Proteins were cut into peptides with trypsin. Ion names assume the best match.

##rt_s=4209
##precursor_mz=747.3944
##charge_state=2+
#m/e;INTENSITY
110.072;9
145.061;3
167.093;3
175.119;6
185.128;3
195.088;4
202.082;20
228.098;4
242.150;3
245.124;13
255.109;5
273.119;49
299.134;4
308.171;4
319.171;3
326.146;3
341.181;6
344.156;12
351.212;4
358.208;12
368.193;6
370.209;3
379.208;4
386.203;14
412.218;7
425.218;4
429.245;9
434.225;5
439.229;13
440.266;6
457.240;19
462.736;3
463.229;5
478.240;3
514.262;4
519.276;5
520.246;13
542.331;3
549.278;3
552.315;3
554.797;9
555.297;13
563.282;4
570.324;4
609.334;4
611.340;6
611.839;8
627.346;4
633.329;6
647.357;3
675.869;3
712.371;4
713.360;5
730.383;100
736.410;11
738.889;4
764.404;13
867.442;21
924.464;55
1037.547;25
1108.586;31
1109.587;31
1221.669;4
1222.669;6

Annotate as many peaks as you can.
[(110.07, "imm. H"), (145.06, "b_2"), (167.09, "internal-GH-CO"), (175.12, "y_1"), (185.13, "internal-AI"), (195.09, "internal-GH"), (202.08, "b_3"), (242.15, "internal-GAI"), (245.12, "y_2-NH3"), (255.11, "b_4-H2O"), (273.12, "b_4"), (308.17, "internal-LGH"), (319.17, "y_3"), (358.21, "a_5"), (368.19, "b_5-H2O"), (379.21, "internal-ALGH"), (386.20, "b_5"), (412.22, "internal-PLGGS"), (425.22, "y_9-H2O^2+"), (429.25, "a_6"), (434.23, "y_9^2+"), (439.23, "b_6-H2O"), (457.24, "b_6"), (462.74, "y_10^2+"), (463.23, "y_5"), (519.28, "y_11^2+"), (520.25, "y_6"), (542.33, "a_7"), (552.32, "b_7-H2O"), (554.80, "y_12^2+"), (570.32, "b_7"), (609.33, "b_8-H2O"), (611.34, "y_13^2+"), (611.84, "y_13^2+ M+1"), (627.35, "b_8"), (633.33, "y_7"), (712.37, "y_8-H2O"), (713.36, "y_8-NH3"), (730.38, "y_8"), (736.41, "a_9"), (764.40, "b_9"), (867.44, "y_9"), (924.46, "y_10"), (1037.55, "y_11"), (1108.59, "y_12"), (1109.59, "y_12 M+1"), (1221.67, "y_13"), (1222.67, "y_13 M+1")]

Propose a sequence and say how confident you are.
SGGAIALGHPLGGSGSR, 0.99

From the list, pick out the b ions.
b2, b3, b4, b5, b6, b7, b8 and b9.

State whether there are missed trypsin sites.
None were missed.

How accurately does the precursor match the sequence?
Referenced to the computed m/z of 747.3946, the error is -0.3 ppm.

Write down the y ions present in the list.
y1, y3, y5, y6, y7, y8, y9, y10, y11, y12 and y13.